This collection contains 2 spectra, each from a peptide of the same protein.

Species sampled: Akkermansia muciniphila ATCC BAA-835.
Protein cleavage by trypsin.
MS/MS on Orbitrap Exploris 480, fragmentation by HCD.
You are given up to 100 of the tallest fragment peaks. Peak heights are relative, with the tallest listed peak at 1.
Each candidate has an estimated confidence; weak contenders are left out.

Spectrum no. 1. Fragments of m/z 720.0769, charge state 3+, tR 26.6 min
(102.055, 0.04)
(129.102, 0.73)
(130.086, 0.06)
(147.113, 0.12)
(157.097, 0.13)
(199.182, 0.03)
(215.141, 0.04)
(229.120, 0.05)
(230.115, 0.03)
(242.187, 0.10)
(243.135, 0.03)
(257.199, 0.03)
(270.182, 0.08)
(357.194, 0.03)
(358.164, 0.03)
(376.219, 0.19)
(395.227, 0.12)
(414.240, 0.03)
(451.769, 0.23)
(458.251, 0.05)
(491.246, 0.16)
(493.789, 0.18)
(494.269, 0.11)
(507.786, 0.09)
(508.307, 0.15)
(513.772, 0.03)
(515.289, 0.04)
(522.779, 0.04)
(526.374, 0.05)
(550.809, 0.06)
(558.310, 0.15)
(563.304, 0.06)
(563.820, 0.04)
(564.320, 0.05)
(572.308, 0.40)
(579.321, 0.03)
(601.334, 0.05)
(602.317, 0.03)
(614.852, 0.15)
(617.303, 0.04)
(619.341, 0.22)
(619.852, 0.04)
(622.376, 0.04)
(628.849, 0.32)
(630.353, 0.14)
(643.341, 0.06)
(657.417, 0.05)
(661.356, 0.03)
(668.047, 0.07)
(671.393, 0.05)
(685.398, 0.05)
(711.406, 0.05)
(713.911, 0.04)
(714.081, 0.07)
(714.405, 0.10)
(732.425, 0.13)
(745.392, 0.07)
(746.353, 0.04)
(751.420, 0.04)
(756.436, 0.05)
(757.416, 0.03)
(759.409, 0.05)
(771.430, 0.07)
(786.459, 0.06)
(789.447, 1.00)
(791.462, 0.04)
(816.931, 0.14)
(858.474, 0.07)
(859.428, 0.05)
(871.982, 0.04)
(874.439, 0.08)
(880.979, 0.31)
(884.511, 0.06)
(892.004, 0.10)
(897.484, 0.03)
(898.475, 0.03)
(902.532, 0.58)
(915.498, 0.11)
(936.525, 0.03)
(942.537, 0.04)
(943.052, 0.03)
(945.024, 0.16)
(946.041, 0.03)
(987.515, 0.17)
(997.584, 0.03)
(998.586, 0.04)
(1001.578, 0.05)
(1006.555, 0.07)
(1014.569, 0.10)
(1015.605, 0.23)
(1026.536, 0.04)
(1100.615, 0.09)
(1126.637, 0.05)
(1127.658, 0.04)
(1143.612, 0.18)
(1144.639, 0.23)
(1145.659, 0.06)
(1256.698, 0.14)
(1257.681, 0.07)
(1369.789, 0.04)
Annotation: imm. E at 102.055, a2 at 129.102, y1-NH3 at 130.086, y1 at 147.113, b2 at 157.097, int EI-CO at 215.141, int EV at 229.120, int TQ at 230.115, a3 at 242.187, int EI at 243.135, int KK at 257.199, b3 at 270.182, y3 at 376.219, y7 2+ at 395.227, y8 2+ at 451.769, b8 2+ at 458.251, y4 at 491.246, b9 2+ at 507.786, y9 2+ at 508.307, b5 at 526.374, b10-H2O 2+ at 563.304, y10-H2O 2+ at 563.820, y10-NH3 2+ at 564.320, b10 2+ at 572.308, y5-H2O at 601.334, y5-NH3 at 602.317, y5 at 619.341, b11-H2O 2+ at 619.852, y11 2+ at 622.376, b11 2+ at 628.849, y16 3+ at 630.353, b6 at 657.417, y17 3+ at 668.047, b12 2+ at 685.398, b13 2+ at 713.911, precursor-H2O 3+ at 714.081, precursor-NH3 3+ at 714.405, y6 at 732.425, y13 2+ at 751.420, y7-H2O at 771.430, b7 at 786.459, y7 at 789.447, y14 2+ at 816.931, y15-H2O 2+ at 871.982, y15 2+ at 880.979, y8-H2O at 884.511, b16 2+ at 892.004, b8-H2O at 897.484, b8-NH3 at 898.475, y8 at 902.532, b8 at 915.498, y16-NH3 2+ at 936.525, b17 2+ at 942.537, y16 2+ at 945.024, y9-NH3 at 998.586, y17 2+ at 1001.578, b18 2+ at 1006.555, b9 at 1014.569, y9 at 1015.605, y10-H2O at 1126.637, b10 at 1143.612, b11 at 1256.698, b12 at 1369.789
Ranked matches:
#1 GVIKKMEEVEIIGIKDTQK - 99%

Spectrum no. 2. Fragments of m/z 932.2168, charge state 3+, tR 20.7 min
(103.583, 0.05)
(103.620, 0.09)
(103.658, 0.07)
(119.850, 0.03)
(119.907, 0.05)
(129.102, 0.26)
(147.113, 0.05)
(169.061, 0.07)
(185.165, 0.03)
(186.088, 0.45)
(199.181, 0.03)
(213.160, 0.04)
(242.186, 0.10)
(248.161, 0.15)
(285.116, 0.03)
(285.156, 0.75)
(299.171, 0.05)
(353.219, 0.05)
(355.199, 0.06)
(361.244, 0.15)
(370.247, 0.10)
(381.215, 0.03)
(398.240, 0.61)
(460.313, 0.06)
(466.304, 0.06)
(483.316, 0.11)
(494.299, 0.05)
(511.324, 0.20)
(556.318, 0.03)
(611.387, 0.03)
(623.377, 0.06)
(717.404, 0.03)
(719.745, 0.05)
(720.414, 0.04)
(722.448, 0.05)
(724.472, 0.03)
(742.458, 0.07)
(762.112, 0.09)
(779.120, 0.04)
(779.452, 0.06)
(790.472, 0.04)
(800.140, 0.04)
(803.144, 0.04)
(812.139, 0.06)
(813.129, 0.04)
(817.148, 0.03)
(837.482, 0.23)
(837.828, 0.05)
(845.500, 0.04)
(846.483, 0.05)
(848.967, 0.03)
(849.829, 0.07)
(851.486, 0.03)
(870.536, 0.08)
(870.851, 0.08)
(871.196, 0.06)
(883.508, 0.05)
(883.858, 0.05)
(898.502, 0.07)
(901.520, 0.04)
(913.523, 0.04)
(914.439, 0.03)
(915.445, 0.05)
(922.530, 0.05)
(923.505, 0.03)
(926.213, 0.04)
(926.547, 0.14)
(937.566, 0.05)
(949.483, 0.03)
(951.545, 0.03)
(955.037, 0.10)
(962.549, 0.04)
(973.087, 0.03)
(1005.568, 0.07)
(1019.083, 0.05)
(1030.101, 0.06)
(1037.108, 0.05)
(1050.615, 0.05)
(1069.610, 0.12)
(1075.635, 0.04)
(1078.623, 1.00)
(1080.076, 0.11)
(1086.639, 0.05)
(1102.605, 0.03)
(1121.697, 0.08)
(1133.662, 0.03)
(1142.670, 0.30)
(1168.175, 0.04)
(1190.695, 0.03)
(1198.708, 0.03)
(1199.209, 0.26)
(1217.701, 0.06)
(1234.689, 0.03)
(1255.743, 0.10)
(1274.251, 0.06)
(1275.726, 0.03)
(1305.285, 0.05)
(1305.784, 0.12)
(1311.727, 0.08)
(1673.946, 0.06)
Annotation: y1-H2O at 129.102, y1 at 147.113, b2-NH3 at 169.061, int VI-CO at 185.165, b2 at 186.088, int VI at 213.160, int IK at 242.186, y2 at 248.161, b3 at 285.156, y6-NH3 2+ at 353.219, int PGTV at 355.199, y3 at 361.244, a4 at 370.247, b4-NH3 at 381.215, b4 at 398.240, y4 at 460.313, b5-NH3 at 494.299, b5 at 511.324, y5 at 623.377, y12 2+ at 720.414, y6 at 722.448, b14 2+ at 742.458, b15-H2O 2+ at 790.472, y14 2+ at 837.482, y7 at 851.486, y15 2+ at 901.520, y8 at 922.530, precursor-H2O 3+ at 926.213, precursor-NH3 3+ at 926.547, y18 2+ at 1030.101, b19 2+ at 1037.108, y9 at 1050.615, y19-H2O 2+ at 1069.610, y19 2+ at 1078.623, b20 2+ at 1086.639, b11 at 1121.697, y20-H2O 2+ at 1133.662, y20 2+ at 1142.670, b21 2+ at 1168.175, y21-NH3 2+ at 1190.695, y21 2+ at 1199.209, b22 2+ at 1217.701, y22 2+ at 1255.743, b23 2+ at 1274.251, y23 2+ at 1305.285, y23 2+ M+1 at 1305.784, y11 at 1311.727, y14 at 1673.946
Ranked matches:
#1 GQVIIKPGTVKPHKNFKAEVYVLTK - 99%

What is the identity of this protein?
Elongation factor Tu (tuf, B2UQY9).

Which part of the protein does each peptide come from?
GVIKKMEEVEIIGIKDTQK (235-253), GQVIIKPGTVKPHKNFKAEVYVLTK (290-314).

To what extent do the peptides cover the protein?
They account for 44 of the protein's 394 residues (11%).